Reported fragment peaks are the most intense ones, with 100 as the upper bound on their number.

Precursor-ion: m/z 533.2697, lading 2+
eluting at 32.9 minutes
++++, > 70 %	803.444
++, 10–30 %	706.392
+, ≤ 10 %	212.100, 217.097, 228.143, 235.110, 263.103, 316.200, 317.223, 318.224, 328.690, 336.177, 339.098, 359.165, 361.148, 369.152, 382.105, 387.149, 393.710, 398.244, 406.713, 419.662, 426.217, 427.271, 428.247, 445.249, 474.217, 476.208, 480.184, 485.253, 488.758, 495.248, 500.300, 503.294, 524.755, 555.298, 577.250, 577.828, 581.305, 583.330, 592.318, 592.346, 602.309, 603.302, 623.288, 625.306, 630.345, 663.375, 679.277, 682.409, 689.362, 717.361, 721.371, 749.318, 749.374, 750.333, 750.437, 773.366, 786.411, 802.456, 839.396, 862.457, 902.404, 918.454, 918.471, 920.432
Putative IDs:
* FDPNFQGLK | 99%
Chemical formula: C50H72N12O14
Theoretical neutral mass: 1064.5291 Da
Mass error: -4.0 ppm
Protein match: Myo-inositol 2-dehydrogenase IdhA (idhA, A0A0H3C7V9)
Protein positions: 123-131
Taxon: Caulobacter vibrioides
Measured neutral mass: 1064.525 Da
What each peak is: 235.110: a2, 263.103: b2, 317.223: y3, 393.710: y7-17^2, 427.271: y4-18, 428.247: y4-17, 524.755: precursor-17^2, 592.346: y5, 689.362: y6-17, 706.392: y6, 749.318: b6, 786.411: y7-17, 803.444: y7, 902.404: b8-17, 918.471: y8

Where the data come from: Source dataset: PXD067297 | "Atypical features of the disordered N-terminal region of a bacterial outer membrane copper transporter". The biological material was derived from Caulobacter vibrioides NA1000. Experimental condition: strain: NA1000; medium: PYE. Digest: trypsin. Run on timsTOF Pro.